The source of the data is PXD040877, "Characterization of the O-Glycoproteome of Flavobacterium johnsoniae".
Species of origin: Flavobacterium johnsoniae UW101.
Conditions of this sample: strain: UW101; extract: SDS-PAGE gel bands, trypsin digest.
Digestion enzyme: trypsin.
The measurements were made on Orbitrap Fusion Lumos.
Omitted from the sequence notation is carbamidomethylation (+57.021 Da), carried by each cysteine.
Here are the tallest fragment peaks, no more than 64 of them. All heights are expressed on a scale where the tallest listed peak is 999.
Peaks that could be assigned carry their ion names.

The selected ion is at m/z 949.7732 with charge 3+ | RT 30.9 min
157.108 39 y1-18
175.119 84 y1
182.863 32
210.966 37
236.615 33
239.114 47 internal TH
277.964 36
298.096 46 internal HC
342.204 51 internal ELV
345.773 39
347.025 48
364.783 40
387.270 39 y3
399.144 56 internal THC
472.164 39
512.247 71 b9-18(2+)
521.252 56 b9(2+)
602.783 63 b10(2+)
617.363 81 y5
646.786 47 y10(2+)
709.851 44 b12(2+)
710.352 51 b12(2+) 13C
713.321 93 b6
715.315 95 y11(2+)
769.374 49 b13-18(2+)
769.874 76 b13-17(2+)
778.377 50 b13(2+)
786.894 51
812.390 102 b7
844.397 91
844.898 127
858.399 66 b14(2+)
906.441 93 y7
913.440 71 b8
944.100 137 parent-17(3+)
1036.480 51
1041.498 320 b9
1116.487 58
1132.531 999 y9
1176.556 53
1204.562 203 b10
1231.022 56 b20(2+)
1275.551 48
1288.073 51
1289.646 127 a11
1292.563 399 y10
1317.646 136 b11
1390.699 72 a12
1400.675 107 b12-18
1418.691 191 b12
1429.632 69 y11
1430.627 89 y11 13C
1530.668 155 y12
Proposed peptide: RPENSEVTQYITHCPECETELVR (prob. 0.99)
Chemical formula: C118H187N35O43S2
Intensity explained: 84%
Protein match: DNA ligase (ligA, A5FE87)
Species: Flavobacterium johnsoniae
Neutral mass: 2846.298 Da